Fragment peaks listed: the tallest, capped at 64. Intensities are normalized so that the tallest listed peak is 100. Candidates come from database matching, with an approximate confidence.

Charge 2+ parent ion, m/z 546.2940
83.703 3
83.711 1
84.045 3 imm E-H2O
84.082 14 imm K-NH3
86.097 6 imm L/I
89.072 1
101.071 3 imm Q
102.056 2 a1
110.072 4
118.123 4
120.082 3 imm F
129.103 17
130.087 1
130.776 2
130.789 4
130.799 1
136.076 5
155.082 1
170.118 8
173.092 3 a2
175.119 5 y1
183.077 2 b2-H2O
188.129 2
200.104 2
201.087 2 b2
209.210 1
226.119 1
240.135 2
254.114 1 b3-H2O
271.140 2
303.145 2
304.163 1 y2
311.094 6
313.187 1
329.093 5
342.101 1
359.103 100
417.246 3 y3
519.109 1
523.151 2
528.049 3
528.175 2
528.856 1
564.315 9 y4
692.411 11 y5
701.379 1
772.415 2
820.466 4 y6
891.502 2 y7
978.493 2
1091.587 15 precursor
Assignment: EAAQKFLER [99%]
Matched intensity: 32% | Bond coverage: 7 of 8 | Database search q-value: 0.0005 | Protein: Importin subunit beta-1 (KPNB1, Q14974) | Organism: Homo sapiens

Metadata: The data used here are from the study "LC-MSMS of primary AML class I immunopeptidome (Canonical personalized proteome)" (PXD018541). Organism: Homo sapiens. The spectra come from peptides that were not subjected to protease digestion. The mass spectrometer was Q Exactive HF.